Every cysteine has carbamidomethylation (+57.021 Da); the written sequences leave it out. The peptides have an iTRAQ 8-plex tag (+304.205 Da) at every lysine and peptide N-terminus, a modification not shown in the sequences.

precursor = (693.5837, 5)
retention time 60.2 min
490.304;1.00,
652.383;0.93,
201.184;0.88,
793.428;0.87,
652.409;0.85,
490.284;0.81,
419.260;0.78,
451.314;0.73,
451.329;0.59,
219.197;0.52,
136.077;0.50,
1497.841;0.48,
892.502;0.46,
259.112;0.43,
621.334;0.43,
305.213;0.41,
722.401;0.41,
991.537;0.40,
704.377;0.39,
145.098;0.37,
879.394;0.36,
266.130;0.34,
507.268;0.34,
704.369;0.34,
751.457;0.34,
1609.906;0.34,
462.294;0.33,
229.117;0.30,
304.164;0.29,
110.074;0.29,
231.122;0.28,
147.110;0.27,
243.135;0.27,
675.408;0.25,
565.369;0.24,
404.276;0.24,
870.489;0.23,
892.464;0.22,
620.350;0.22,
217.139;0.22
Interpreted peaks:
652.383: y(3)
793.428: b(5)
490.284: b(2)
419.260: b(1)
451.314: y(1)
1497.841: b(12)
892.502: b(6)
621.334: b(3)
305.213: tag ion
991.537: b(7)
704.369: b(4)-18
751.457: y(4)
462.294: a(2)
110.074: imm. H
243.135: internal LE
565.369: y(2)
870.489: b(14)^2
Call: NAMTAVVIGAHQLEENLLEFDLVSNK
Match confidence: 0.90
Alternative assignments: n/a
Modifications: only the fixed ones; Share of listed intensity explained: 46%; Stretches of unproven order: T4-A5, I8-Q12, L13-E14, E15-L22

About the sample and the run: Origin (species): Arachis hypogaea. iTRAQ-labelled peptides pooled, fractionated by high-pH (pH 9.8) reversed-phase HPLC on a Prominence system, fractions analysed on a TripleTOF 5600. Sample details: run type: fraction series; material: shell; extract: high-pH reversed-phase peptide fraction; itraq channels: mixed treatment conditions. Digestion of the proteins employed trypsin. The experiment used TripleTOF 5600 as its mass spectrometer.